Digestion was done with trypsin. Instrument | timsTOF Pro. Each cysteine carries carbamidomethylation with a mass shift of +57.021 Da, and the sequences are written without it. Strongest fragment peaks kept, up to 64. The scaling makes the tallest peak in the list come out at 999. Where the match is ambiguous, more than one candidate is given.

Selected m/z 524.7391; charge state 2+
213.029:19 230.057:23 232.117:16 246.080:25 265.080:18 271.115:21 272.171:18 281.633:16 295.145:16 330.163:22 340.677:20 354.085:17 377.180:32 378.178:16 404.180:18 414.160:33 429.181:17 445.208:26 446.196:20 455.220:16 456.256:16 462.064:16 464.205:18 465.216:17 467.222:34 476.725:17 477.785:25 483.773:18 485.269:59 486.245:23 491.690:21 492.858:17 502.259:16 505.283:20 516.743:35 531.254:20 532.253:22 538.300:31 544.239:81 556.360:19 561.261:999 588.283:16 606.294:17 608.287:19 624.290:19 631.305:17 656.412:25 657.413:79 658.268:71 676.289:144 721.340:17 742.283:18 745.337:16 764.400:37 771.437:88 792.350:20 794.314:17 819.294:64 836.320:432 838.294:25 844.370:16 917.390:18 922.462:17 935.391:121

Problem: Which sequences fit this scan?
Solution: IVCDPSSDR - 0.99

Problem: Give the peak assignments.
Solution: [(377.180, "y3"), (446.196, "y4-H2O"), (464.205, "y4"), (544.239, "y5-NH3"), (561.261, "y5"), (658.268, "y6-H2O"), (676.289, "y6"), (819.294, "y7-NH3"), (836.320, "y7"), (917.390, "y8-H2O"), (935.391, "y8")]

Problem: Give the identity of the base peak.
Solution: The peak at m/z 561.261 is y5: the last 5 residues (PSSDR), charge 1+.

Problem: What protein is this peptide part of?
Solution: Complement C1q-like protein 4 (c1ql1, A0A6P6ITE2, Carassius auratus), residues 81 to 89 (other genes whose proteins hold it: 3).